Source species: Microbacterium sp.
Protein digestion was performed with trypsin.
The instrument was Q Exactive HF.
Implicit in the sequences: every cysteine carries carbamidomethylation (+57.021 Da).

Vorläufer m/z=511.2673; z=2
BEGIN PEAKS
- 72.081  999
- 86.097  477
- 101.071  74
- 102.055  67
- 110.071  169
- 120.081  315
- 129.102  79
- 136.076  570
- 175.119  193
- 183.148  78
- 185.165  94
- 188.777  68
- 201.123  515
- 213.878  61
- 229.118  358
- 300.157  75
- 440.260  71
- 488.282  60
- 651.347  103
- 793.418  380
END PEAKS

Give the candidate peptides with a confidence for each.
VEAAYELAR (prob. 0.98)

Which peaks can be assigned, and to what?
y1 175.119 | y4 488.282 | y5 651.347 | y7 793.418 | b2 229.118 | b3 300.157 | a2 201.123 | imm V 72.081 | imm L/I 86.097 | imm E 102.055 | imm Y 136.076